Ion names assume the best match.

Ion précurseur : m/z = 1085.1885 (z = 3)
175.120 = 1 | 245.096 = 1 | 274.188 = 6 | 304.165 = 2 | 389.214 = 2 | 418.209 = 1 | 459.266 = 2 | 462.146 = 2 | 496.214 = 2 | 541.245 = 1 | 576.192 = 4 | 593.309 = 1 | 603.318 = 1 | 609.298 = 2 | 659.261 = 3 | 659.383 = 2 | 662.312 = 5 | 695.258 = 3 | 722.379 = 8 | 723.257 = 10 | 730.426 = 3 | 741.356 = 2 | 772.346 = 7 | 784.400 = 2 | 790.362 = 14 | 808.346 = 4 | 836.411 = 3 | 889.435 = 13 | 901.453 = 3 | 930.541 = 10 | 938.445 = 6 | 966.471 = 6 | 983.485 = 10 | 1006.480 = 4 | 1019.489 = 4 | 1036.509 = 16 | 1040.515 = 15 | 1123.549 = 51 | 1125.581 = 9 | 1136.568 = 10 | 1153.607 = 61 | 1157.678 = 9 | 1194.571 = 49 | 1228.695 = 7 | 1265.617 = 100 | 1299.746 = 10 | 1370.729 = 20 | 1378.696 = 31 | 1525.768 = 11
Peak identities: y1 +R at 175.12; y2 +V at 274.19; y3 +D at 389.21; y6 +SAD at 662.31; y7 +Q at 790.36; y8 +V at 889.44; y9 +F at 1036.51; y10 +S at 1123.55; y11 +A at 1194.57; y12 +A at 1265.62; y13 +I at 1378.70; y14 +F at 1525.77; b4 at 496.21; b5 +I at 609.30; b6 +L at 722.38; b7 +N at 836.41; b8 +F at 983.49; b9 +G at 1040.52; b10 +I at 1153.61; b16++ at 938.45; y7-H2O at 772.35; y9-NH3 at 1019.49; b8-NH3 at 966.47; b10-NH3 at 1136.57; int(PM(+15.99)) at 245.10; int(PM(+15.99)GC(+57.02)) at 462.15; int(PM(+15.99)GC(+57.02)N) at 576.19; int(PM(+15.99)GC(+57.02)NF) at 723.26
What it could be:
- DKHDILNFGIPM(+15.99)GC(+57.02)NFIAASFVQSADDVR: 0.99
Mods: oxidation on M12 and carbamidomethylation on C14
Elemental formula: C142H217N39O45S2
Monoisotopic mass: 3252.5332 Da
Precursor error: +3.2 ppm
Backbone bonds with an ion: 19 of 28
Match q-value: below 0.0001
Neutral mass: 3252.544 Da
Order not shown by the fragments: D1-D4, P11-N15, S24-D26

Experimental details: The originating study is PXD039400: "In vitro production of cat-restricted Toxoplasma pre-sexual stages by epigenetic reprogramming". Species listed for the study: Homo sapiens and Toxoplasma gondii RH. Conditions of this sample: strain: RH AP2XII-1 mAID / AP2XI-2 mAID; material: infected human foreskin fibroblast cells; genotype: AP2XII-1 and AP2XI-2 conditional double knockdown (auxin-inducible degron); treatment: indole-3-acetic acid (AP2 depletion); time: 48 h; medium: DMEM with 10% fetal bovine serum. Digestion: trypsin. MS used: Q Exactive HF.